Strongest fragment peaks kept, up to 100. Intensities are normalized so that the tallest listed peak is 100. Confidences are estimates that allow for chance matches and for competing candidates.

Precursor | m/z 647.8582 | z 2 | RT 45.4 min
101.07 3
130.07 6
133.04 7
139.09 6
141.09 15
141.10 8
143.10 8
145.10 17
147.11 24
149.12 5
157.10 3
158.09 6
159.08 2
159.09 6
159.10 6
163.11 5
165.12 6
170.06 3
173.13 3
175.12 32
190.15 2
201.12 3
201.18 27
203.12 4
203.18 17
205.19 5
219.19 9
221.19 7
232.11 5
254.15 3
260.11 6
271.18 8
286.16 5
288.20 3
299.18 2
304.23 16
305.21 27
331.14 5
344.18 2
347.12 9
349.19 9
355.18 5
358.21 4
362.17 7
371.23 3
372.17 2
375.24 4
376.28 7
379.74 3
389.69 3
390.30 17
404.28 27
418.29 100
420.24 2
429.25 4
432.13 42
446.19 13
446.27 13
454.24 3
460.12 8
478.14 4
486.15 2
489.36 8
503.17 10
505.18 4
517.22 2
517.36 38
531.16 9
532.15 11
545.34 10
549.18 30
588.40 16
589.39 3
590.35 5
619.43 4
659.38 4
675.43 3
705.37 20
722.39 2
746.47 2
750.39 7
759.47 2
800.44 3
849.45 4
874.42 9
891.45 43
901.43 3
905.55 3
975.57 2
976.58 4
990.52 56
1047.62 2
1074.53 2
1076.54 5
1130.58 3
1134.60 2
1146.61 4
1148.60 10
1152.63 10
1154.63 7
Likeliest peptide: (itraq8)-VWC(cam)VASLR (prob. 0.90)
Mods: an iTRAQ 8-plex tag on the N-terminus and carbamidomethylation on C3
Calculated mass: 1293.7170 Da
Mass error: -11.7 ppm
Explained intensity: 25%
Bond coverage: 7 of 7
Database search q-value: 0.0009
Species: Capra hircus
Measured neutral mass: 1293.702 Da
Fragment assignments:
ion	m/z
immonium C(cam)	133.04
y1-NH3	158.09
immonium W	159.09
y1	175.12
y2-NH3	271.18
y2	288.20
int(C(cam)VA)	331.14
y3-NH3	358.21
y3	375.24
a1	376.28
b1	404.28
y4-NH3	429.25
int(WC(cam)V)	446.19
y4	446.27
int(WC(cam)VA)	517.22
y5	545.34
b2	590.35
y6	705.37
a3	722.39
b3	750.39
b4	849.45
y7-NH3	874.42
y7	891.45

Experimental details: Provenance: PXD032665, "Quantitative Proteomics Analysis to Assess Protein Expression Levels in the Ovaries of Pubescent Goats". Sampled organism(s): Capra hircus. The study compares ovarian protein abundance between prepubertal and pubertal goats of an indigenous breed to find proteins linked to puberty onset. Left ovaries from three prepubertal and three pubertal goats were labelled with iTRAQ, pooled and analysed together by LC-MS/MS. The sample: strain: Anhui white goat; material: ovary; itraq mix: prepubertal and pubertal ovaries. The peptides come from proteins digested with trypsin. The instrument used was Q Exactive HF.